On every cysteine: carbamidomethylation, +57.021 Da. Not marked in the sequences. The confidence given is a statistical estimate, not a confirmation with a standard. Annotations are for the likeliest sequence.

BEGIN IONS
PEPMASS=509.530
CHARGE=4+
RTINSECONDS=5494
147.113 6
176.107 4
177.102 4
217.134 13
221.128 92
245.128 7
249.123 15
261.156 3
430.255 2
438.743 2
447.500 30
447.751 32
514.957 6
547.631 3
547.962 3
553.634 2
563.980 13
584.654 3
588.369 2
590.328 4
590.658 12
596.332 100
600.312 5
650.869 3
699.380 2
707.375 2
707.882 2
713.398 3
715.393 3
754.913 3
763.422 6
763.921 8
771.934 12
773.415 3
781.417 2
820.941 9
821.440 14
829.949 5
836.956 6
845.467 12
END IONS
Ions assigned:
- y15+++, 596.332
- a2+, 221.128
- y15++++ isotope, 447.751
- y15++++, 447.500
- b2+, 249.123
- int(FP-CO), 217.134
- y14+++, 563.980
- y14++, 845.467
- y13++, 771.934
- y13-NH3++ isotope, 763.921
- int(FP), 245.128
- y13-NH3++, 763.422
- y1+, 147.113
- y14-NH3++, 836.956
- y13+++, 514.957
- y11++, 650.869
- y12++, 715.393
- y2+, 261.156
- y5+, 588.369
- y7++, 430.255
Hits:
- TFPFLEGLRDRDLITNK, 99%
Modifications: none; Calculated monoisotopic mass: 2034.0898 Da; Cleavages seen: 9 of 16; Order taken from the database: T1-F2, G7-D10, R11-D12, L13-T15

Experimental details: Sample source (organism): Homo sapiens. The sample: strain: U2OS; treatment: untreated; time: 0 h; extract: His10-SUMO-2 conjugate purification (denaturing). Proteolysis: trypsin. Fragmented by HCD.